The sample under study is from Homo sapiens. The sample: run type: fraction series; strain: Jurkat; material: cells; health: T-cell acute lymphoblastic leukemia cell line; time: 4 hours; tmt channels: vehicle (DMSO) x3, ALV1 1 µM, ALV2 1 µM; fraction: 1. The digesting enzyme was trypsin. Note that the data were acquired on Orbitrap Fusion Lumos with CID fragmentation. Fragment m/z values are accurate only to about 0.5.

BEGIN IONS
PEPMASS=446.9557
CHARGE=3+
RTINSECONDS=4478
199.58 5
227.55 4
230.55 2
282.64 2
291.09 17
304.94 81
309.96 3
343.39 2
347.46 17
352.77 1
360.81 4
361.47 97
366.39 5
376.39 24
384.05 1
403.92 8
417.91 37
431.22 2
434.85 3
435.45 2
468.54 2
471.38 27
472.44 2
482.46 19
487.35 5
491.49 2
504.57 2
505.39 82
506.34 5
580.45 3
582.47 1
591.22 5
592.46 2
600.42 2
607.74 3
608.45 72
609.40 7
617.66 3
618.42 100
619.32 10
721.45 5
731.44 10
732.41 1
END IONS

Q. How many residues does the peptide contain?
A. It has 7 residues.

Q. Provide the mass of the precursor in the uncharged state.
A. The calculation (m/z − 1.00728) × 3 returns 1337.845 Da.

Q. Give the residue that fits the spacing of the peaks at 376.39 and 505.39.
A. Difference 129.00, in line with glutamate (E) (residue mass 129.04).

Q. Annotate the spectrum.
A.
- 304.94: b3++
- 309.96: y3++
- 343.39: b1
- 361.47: b4++
- 366.39: y4++
- 376.39: y1
- 417.91: b5++
- 434.85: y5++
- 471.38: b2
- 472.44: b2 M+1
- 482.46: b6++
- 487.35: y2-H2O
- 505.39: y2
- 506.34: y2 M+1
- 580.45: a3
- 608.45: b3
- 609.40: b3 M+1
- 618.42: y3
- 619.32: y3 M+1
- 721.45: b4
- 731.44: y4
- 732.41: y4 M+1

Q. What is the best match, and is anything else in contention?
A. [+229.1629]-LQHLLEK[+229.1629] [confident]